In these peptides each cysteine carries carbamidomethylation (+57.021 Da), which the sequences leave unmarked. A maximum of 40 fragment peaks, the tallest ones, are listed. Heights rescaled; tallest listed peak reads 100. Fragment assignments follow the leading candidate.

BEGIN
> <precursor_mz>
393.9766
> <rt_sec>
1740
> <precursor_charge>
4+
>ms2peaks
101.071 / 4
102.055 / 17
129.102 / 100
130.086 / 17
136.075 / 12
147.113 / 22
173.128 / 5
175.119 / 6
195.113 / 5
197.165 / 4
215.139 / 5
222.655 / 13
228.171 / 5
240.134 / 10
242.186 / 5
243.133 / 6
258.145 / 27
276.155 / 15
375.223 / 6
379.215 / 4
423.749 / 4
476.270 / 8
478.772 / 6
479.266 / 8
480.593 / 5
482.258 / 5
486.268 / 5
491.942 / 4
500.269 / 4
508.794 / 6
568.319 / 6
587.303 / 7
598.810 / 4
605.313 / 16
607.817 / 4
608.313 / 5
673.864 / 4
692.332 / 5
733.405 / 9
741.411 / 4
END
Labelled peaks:
147.113  y1 +K
276.155  y2 +E
375.223  y3 +V
476.270  y4 +T
605.313  y5 +E
733.405  y6 +K
423.749  y7^2 +L
491.942  y12^3
228.171  b2 +VK
129.102  y1-H2O
130.086  y1-NH3
258.145  y2-H2O
587.303  y5-H2O
478.772  y8-H2O^2
479.266  y8-NH3^2
607.817  y10-H2O^2
608.313  y10-NH3^2
215.139  internal LE-CO
242.186  internal KL
243.133  internal LE
500.269  internal KLEE
101.071  imm(Q)
102.055  imm(E)
Proposed peptide: VKLEEQLKETVEK (0.99)
Modified residues: none
Theoretical neutral mass: 1571.8770 Da
Precursor error: +0.2 ppm
Backbone bonds with an ion: 9 of 12
From protein: GrpE protein homolog 1, mitochondrial (GRPEL1, Q9HAV7)
Protein positions: 65-77
Protein's organism: Homo sapiens
Observed mass: 1571.877 Da
Order not fixed by the main ion series: L3-Q6

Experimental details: Sampled organism(s): Homo sapiens. Sample conditions: material: right atrium biopsy; clinical group: mitral valve regurgitation; fraction: 1. Digestion protease: trypsin. Acquisition details: instrument Q Exactive, fragmentation HCD.